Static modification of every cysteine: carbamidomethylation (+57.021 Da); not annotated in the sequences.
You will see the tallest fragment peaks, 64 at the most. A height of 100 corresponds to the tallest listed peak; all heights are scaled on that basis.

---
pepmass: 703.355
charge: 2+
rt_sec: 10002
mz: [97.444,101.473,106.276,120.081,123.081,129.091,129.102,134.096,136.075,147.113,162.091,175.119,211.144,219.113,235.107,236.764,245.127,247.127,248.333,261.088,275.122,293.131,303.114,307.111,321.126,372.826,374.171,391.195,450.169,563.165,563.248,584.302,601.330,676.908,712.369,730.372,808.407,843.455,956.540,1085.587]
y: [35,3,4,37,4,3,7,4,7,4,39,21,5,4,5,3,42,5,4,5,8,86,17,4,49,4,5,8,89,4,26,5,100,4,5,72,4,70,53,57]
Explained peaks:
mz,ion
601.330,y5
450.169,b3
293.131,a2
730.372,y6
843.455,y7
1085.587,y9
956.540,y8
321.126,b2
120.081,immonium F
563.248,b4
175.119,y1
303.114,b2-H2O
391.195,y3
584.302,y5-NH3
211.144,internal PL
Likeliest peptide: [+26.0157]-FM[+15.9949]ELLEPLSER
Est. probability: 90%
Modifications: an acetaldehyde adduct on the N-terminus and oxidation on M2
Calculated monoisotopic mass: 1404.6959 Da
Backbone bonds with an ion: 7 of 10
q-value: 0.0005
From protein: Spectrin beta chain, non-erythrocytic 1 (Sptbn1, Q62261)
Organism: Mus musculus
Neutral mass: 1404.695 Da
Order not fixed by the main ion series: F1-M2, P7-L8, S9-E10

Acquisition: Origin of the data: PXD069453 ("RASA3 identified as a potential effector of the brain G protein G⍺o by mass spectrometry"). Sample: Mus musculus. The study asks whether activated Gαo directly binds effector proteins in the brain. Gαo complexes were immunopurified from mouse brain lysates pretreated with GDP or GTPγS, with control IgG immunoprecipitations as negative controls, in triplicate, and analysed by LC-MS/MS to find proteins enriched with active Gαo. The sample: material: whole brain lysate immunoprecipitate; treatment: anti-Gαo IP, GDP; dose: 100 µM nucleotide; extract: gel plug in-gel tryptic digest. Digestion enzyme: trypsin. The instrument was Q Exactive Plus, and the fragmentation method was HCD.